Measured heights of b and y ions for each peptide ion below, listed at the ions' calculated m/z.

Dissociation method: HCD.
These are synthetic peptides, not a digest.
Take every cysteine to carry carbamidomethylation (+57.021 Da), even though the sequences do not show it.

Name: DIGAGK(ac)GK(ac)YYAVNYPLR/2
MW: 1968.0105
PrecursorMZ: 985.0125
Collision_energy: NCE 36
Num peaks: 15
175.119 27 y1
229.118 26 b2
286.140 29 b3
385.256 37 y3
548.319 23 y4
584.304 5 b6
662.362 39 y5
761.430 32 y6
832.468 49 y7
995.531 58 y8
1158.594 79 y9
1328.700 22 y10
1385.721 100 y11
1555.827 5 y12
1612.848 18 y13

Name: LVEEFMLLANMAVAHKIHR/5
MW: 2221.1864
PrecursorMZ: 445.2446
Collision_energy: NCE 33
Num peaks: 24
175.119 65 y1
213.160 44 b2
312.178 37 y2
342.202 28 b3
345.712 65 y5++
381.230 48 y6++
425.262 65 y3
430.764 70 y7++
454.259 3 y12+++
466.283 70 y8++
471.245 34 b4
531.803 47 y9++
553.357 88 y4
588.825 55 y10++
618.313 20 b5
624.343 81 y11++
680.885 17 y12++
690.416 73 y5
749.354 15 b6
761.453 100 y6
860.521 51 y7
862.438 3 b7
931.558 37 y8
1062.599 4 y9

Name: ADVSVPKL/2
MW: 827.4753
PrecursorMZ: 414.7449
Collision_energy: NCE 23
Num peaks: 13
132.102 3 y1
187.071 34 b2
260.197 5 y2
286.140 15 b3
321.713 26 y6++
357.250 89 y3
373.172 7 b4
379.226 1 y7++
456.318 28 y4
472.240 2 b5
543.350 100 y5
642.419 51 y6
757.445 16 y7

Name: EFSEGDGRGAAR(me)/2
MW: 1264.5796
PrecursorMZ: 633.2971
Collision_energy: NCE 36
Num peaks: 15
189.135 25 y1
260.172 4 y2
277.118 9 b2
301.180 100 y6++
331.209 1 y3
358.694 1 y7++
364.150 1 b3
387.204 29 y8++
388.230 16 y4
451.726 3 y9++
495.242 8 y10++
568.776 28 y11++
601.353 2 y6
1006.422 1 b10
1077.460 9 b11

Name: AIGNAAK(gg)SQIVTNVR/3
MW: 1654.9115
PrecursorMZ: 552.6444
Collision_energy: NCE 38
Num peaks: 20
175.119 20 y1
185.128 23 b2
242.150 5 b3
274.187 6 y2
356.193 4 b4
388.230 13 y3
427.230 4 b5
489.278 70 y4
498.267 2 b6
579.833 3 y9++
588.346 100 y5
615.352 2 y10++
701.430 58 y6
740.405 2 b7
829.489 32 y7
916.521 98 y8
955.496 2 b9
1158.659 19 y9
1229.696 8 y10
1300.733 2 y11

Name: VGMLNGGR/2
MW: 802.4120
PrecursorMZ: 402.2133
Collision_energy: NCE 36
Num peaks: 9
157.097 18 b2
175.119 30 y1
232.140 4 y2
288.138 5 b3
289.162 21 y3
403.205 63 y4
516.289 68 y5
647.329 26 y6
704.351 100 y7

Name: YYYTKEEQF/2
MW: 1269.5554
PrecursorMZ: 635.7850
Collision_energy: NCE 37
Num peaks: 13
166.086 75 y1
294.145 15 y2
327.134 100 b2
423.187 4 y3
490.197 9 b3
552.230 6 y4
591.245 8 b4
680.325 51 y5
781.373 39 y6
848.383 7 b6
944.436 32 y7
977.425 6 b7
1107.499 6 y8

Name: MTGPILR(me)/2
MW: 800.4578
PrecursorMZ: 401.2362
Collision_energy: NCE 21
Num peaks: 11
189.135 4 y1
233.095 36 b2
256.681 11 y4++
285.192 12 y5++
290.117 1 b3
302.219 6 y2
335.716 7 y6++
415.303 4 y3
512.355 15 y4
569.377 100 y5
670.425 47 y6

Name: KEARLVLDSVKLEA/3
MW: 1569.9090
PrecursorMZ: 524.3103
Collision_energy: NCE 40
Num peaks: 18
219.098 33 y2
299.687 33 b5++
332.182 33 y3
349.221 67 b6++
405.763 33 b7++
460.277 100 y4
463.277 50 b8++
485.283 33 b4
506.793 100 b9++
556.327 33 b10++
598.367 33 b5
646.377 17 y6
676.917 17 b12++
697.436 67 b6
810.520 33 b7
925.547 83 b8
1012.579 83 b9
1111.647 100 b10

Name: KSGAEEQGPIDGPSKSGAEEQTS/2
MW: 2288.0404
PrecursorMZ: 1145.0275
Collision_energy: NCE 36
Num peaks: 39
106.050 4 y1
207.098 8 y2
216.134 10 b2
273.156 4 b3
335.156 12 y3
344.193 15 b4
464.199 5 y4
473.235 35 b5
593.241 2 y5
602.278 47 b6
677.318 2 b14++
721.300 3 y7
730.337 54 b7
741.365 3 b15++
784.881 7 b16++
787.358 36 b8
808.332 10 y8
813.392 7 b17++
844.392 3 y17++
848.910 9 b18++
884.411 5 b9
913.432 14 b19++
936.427 13 y9
977.953 22 b20++
997.495 38 b10
1023.459 5 y10
1037.464 2 y21++
1041.982 25 b21++
1080.980 2 y22++
1092.506 14 b22++
1112.522 100 b11
1120.512 11 y11
1169.543 14 b12
1177.533 68 y12
1292.560 12 y13
1353.628 8 b14
1481.723 2 b15
1502.697 2 y15
1559.718 2 y16

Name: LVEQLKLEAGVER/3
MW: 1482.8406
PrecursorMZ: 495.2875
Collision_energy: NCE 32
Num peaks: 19
175.119 24 y1
213.160 37 b2
304.162 9 y2
342.202 4 b3
403.230 6 y3
451.259 26 y8++
460.251 34 y4
470.261 7 b4
507.801 17 y9++
531.289 62 y5
571.830 17 y10++
583.345 2 b5
636.351 100 y11++
660.331 65 y6
685.886 52 y12++
711.440 7 b6
773.415 99 y7
901.510 50 y8
1014.594 30 y9